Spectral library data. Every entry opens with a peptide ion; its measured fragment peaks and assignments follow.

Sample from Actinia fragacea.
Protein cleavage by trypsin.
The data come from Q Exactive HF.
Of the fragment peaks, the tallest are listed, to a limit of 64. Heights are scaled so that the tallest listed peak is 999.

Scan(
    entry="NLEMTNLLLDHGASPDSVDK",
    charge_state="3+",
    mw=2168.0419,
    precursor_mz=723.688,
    ions=[(1353.651,45,"y13"),(1240.569,85,"y12"),(1217.626,80),(1127.486,108,"y11"),(1103.618,52),(1019.003,52,"y19-H2O++"),(1012.458,77,"y10"),(989.521,450),(975.553,77),(971.463,160,"y18++"),(967.977,87),(962.947,76,"y18-NH3++"),(962.460,53,"y18-H2O++"),(957.503,139),(911.462,51,"b8-H2O"),(906.940,126,"y17++"),(886.467,93),(876.437,999),(875.407,81,"y9"),(854.422,60),(847.494,49),(841.415,127,"y16++"),(791.391,48),(758.411,120),(747.398,334),(718.453,55),(685.327,57),(677.331,65,"y13++"),(660.315,79,"y6"),(648.327,455),(586.265,46),(561.294,79),(542.316,52),(506.736,57,"y10++"),(462.229,77),(457.227,317),(448.237,76,"y4"),(429.232,185),(361.197,52),(357.175,121,"b3"),(344.143,632),(342.200,62,"int. LLD"),(333.186,84),(298.138,58),(262.139,136,"y2"),(243.133,61),(229.117,153),(228.133,224,"b2"),(216.096,46,"int. GAS"),(211.107,63,"b2-NH3"),(210.766,102),(201.122,124),(200.138,611,"a2"),(199.180,49),(183.112,155),(175.118,55),(160.078,50),(155.117,71),(147.112,103,"y1"),(136.075,49),(129.102,67,"y1-H2O"),(104.053,67,"imm. M"),(102.055,49,"imm. E"),(101.071,51)]
)
Conf.: almost certain

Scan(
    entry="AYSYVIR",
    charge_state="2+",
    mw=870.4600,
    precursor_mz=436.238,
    ions=[(800.426,60,"y6"),(782.415,37,"y6-H2O"),(761.356,43),(687.381,420),(669.368,44),(647.360,46),(637.365,982,"y5"),(619.358,21,"y5-H2O"),(590.328,351),(559.285,63),(550.334,193,"y4"),(541.276,80),(518.270,37),(513.280,28),(493.275,36),(489.277,31),(476.249,28),(470.238,67),(446.260,54),(444.223,32),(442.243,28),(419.202,51),(387.271,135,"y3"),(373.186,28),(370.244,38,"y3-NH3"),(365.218,45),(350.171,77,"int. SYV"),(344.194,467),(323.171,47),(322.139,20,"b3"),(295.668,61),(288.202,72,"y2"),(271.176,89,"y2-NH3"),(260.196,69),(258.144,25),(251.102,109,"int. YS"),(244.165,21),(235.107,140,"b2"),(226.118,40),(223.107,86,"int. YS-CO"),(218.149,27),(210.389,37),(207.112,684,"a2"),(205.096,22),(186.123,29),(185.164,35),(185.128,106),(175.119,211,"y1"),(173.128,22),(169.097,21),(159.076,20),(158.092,31,"y1-NH3"),(157.133,448),(147.113,178),(136.075,999,"imm. Y"),(130.086,107),(130.050,22),(129.102,165),(129.066,22),(120.081,240),(116.071,22),(110.071,58),(102.055,66),(101.071,30)]
)
Conf.: almost certain

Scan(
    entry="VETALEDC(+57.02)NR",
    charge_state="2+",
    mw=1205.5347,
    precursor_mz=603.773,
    ions=[(1107.468,140,"y9"),(1089.457,102,"y9-H2O"),(978.425,999,"y8"),(961.406,38,"y8-NH3"),(959.464,77),(958.456,75),(934.400,42),(877.378,492,"y7"),(806.341,799,"y6"),(789.314,35,"y6-NH3"),(764.325,60),(763.324,44),(741.319,60),(693.258,831,"y5"),(676.234,39,"y5-NH3"),(675.247,65,"y5-H2O"),(630.288,269),(564.216,430,"y4"),(480.711,47,"y8-H2O++"),(449.190,314,"y3"),(430.175,41),(415.217,41,"int. ETAL"),(403.675,53,"y6++"),(401.200,45,"b4"),(387.131,99),(383.190,132,"b4-H2O"),(373.206,38,"a4"),(355.195,100),(335.100,56),(330.164,141,"b3"),(317.090,55),(312.154,145,"b3-H2O"),(302.133,55,"int. ETA"),(289.160,54,"y2"),(286.175,58,"int. TAL"),(286.139,43),(284.123,40,"int. ETA-H2O"),(272.134,43,"y2-NH3"),(266.112,44),(248.069,89),(244.165,114),(244.092,59),(243.133,52,"int. LE"),(231.096,42,"int. ET"),(229.117,642,"b2"),(226.082,36),(220.074,45),(215.138,42,"int. LE-CO"),(213.086,53,"int. ET-H2O"),(213.032,37),(210.104,80),(201.122,712,"a2"),(183.112,49),(175.118,117,"y1"),(173.091,178,"int. TA"),(157.133,52),(155.081,38,"int. TA-H2O"),(147.112,60),(145.097,122,"int. TA-CO"),(131.081,37),(129.102,111),(105.066,142),(102.055,107,"imm. E"),(101.071,80)]
)
Conf.: almost certain

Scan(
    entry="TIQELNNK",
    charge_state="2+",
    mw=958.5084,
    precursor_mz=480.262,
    ions=[(847.406,37),(795.381,34),(775.367,60),(745.379,200,"y6"),(728.352,155,"y6-NH3"),(727.369,115,"y6-H2O"),(711.331,33),(694.331,66),(682.356,49),(660.337,35),(617.320,83,"y5"),(558.094,30),(488.279,121,"y4"),(423.705,62),(421.643,37),(420.217,28),(405.210,32),(401.216,30),(400.143,29),(375.197,87,"y3"),(365.217,32),(364.188,33,"y6-H2O++"),(343.206,42),(341.144,39),(334.138,34),(296.121,33),(294.180,560),(276.170,79),(263.101,78),(261.154,74,"y2"),(258.107,44),(241.080,34),(235.107,69),(228.133,37),(226.117,39),(224.112,26),(218.149,86),(215.138,82,"b2"),(211.284,49),(211.272,61),(204.134,42),(200.138,45),(195.076,28),(187.143,999,"a2"),(187.071,145),(175.118,102),(159.075,38),(157.972,31),(157.133,74),(147.112,328,"y1"),(143.117,29),(142.122,42),(141.065,31),(136.075,142),(130.086,161,"y1-NH3"),(129.102,355,"y1-H2O"),(129.065,26),(127.024,29),(122.681,30),(120.080,285),(111.758,26),(110.071,115),(102.055,46,"imm. E"),(101.071,162,"imm. Q")]
)
Conf.: almost certain

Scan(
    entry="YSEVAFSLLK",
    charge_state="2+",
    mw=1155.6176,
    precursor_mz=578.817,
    ions=[(993.560,122,"y9"),(929.540,28),(906.523,69,"y8"),(816.462,62),(777.483,113,"y7"),(703.375,41),(678.416,156,"y6"),(607.378,68,"y5"),(604.309,37),(550.248,29,"b5"),(516.243,29),(465.162,91),(460.312,66,"y4"),(444.280,64),(437.165,51),(419.227,29,"int. AFSL"),(387.185,33,"int. SEVA"),(380.143,44,"b3"),(373.279,36,"y3"),(369.176,36),(362.134,87,"b3-H2O"),(358.160,26),(342.200,44),(340.149,36),(336.118,176),(316.150,26,"int. SEV"),(312.155,43),(306.144,37,"int. AFS"),(302.098,123),(288.133,27,"int. AFS-H2O"),(277.154,34),(263.139,38),(260.196,85,"y2"),(251.102,81,"b2"),(249.159,92),(245.076,145),(243.134,48),(235.107,63,"int. FS"),(233.091,110,"b2-H2O"),(229.118,97,"int. EV"),(223.107,193,"a2"),(221.091,56),(217.081,104,"int. SE"),(215.138,45),(204.138,28),(201.123,96,"int. SL"),(199.071,31,"int. SE-H2O"),(197.128,57),(183.112,63,"int. SL-H2O"),(178.086,66),(175.118,42),(173.128,64,"int. SL-CO"),(173.055,61),(147.112,100,"y1"),(143.118,35),(136.075,999,"imm. Y"),(130.086,32,"y1-NH3"),(129.102,99,"y1-H2O"),(120.081,187,"imm. F"),(119.049,45),(110.071,69),(104.053,31),(102.055,123,"imm. E"),(101.071,26)]
)
Conf.: almost certain